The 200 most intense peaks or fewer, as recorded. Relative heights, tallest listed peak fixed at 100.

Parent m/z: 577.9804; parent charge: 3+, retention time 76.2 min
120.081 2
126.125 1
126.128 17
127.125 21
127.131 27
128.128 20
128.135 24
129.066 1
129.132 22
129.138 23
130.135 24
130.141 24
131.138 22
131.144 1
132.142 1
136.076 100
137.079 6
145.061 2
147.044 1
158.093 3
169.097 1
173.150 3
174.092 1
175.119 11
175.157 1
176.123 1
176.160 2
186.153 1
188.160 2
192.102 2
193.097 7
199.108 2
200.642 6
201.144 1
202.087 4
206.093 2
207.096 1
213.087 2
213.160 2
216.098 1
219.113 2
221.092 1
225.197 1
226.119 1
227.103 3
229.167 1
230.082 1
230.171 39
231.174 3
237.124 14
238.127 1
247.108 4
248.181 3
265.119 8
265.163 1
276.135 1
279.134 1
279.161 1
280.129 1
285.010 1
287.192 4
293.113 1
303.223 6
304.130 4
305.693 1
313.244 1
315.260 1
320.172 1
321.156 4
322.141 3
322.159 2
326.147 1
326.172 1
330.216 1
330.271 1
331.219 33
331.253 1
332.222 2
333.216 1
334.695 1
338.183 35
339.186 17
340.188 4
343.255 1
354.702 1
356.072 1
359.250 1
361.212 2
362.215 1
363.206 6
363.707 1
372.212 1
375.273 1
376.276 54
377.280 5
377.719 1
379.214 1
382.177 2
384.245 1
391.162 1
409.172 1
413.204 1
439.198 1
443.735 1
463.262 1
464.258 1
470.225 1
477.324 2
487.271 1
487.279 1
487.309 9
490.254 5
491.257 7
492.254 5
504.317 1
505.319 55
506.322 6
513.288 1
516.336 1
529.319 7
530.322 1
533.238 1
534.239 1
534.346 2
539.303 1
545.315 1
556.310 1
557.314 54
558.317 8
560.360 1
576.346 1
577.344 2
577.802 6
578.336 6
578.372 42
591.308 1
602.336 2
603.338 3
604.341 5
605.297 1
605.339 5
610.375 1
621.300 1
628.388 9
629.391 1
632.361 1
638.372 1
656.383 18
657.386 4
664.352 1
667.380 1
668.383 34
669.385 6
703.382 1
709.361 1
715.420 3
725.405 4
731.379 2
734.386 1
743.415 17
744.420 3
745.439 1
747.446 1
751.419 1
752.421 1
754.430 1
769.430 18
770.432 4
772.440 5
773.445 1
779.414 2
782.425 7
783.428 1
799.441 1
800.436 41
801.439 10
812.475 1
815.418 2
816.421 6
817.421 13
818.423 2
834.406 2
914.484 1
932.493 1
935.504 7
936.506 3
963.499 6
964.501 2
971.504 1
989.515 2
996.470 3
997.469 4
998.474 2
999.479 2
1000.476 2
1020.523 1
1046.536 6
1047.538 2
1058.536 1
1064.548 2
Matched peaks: 376.276 [y1], 505.319 [y2], 668.383 [y3], 334.695 [y3 2+], 769.430 [y4], 932.493 [y5], 989.515 [y6], 331.219 [b1], 557.314 [b3], 656.383 [b4], 743.415 [b5], 800.436 [b6], 963.499 [b7], 1064.548 [b8], 359.250 [y1-NH3], 487.309 [y2-H2O], 751.419 [y4-H2O], 914.484 [y5-H2O], 971.504 [y6-H2O], 1058.536 [y7-H2O], 539.303 [b3-H2O], 638.372 [b4-H2O], 725.405 [b5-H2O], 782.425 [b6-H2O], 1046.536 [b8-H2O], 303.223 [a1], 529.319 [a3], 628.388 [a4], 715.420 [a5], 772.440 [a6], 935.504 [a7], 145.061 [int SG], 193.097 [int GY-CO], 199.108 [int PE-CO], 221.092 [int GY], 227.103 [int PE], 237.124 [int YT-CO], 247.108 [int YT-H2O], 265.119 [int YT], 293.113 [int YE], 304.130 [int GYT-H2O], 322.141 [int GYT], 326.172 [int PEV], 409.172 [int SGYT], 413.204 [int PEVS], 470.225 [int PEVSG], 136.076 [Y immonium], 230.171 [cleaved tag], 126.125 [reporter], 126.128 [reporter], 127.125 [reporter], 127.131 [reporter], 128.128 [reporter], 128.135 [reporter], 129.132 [reporter], 129.138 [reporter], 130.135 [reporter], 130.141 [reporter], 131.138 [reporter], 131.144 [reporter], 132.142 [reporter 13C], 137.079 [Y immonium 13C], 231.174 [cleaved tag 13C], 238.127 [int YT-CO 13C], 332.222 [b1 13C], 377.280 [y1 13C], 506.322 [y2 13C], 530.322 [a3 13C], 558.317 [b3 13C], 629.391 [a4 13C], 657.386 [b4 13C], 669.385 [y3 13C], 744.420 [b5 13C], 752.421 [y4-H2O 13C], 770.432 [y4 13C], 773.445 [a6 13C], 783.428 [b6-H2O 13C], 801.439 [b6 13C], 936.506 [a7 13C], 964.501 [b7 13C], 1047.538 [b8-H2O 13C]
Likeliest peptide: (tmt)-TPEVSGYTYEK(tmt)
Match confidence: 99%
Alternatives: nothing close
PTMs: a TMT 6/10/11-plex tag on the N-terminus and a TMT 6/10/11-plex tag on K11; Error: +3.5 ppm; Matched intensity: 73%; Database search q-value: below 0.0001; Species: Mus musculus; Measured neutral mass: 1730.919 Da; Stretches of unproven order: P2-E3

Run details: Sample: Mus musculus. Sample details: material: spinal cord, Triton X-100 insoluble fraction; extract: 0.5% Triton X-100 insoluble fraction. Proteolytic enzyme: trypsin. The instrument in this experiment was Orbitrap Fusion Lumos.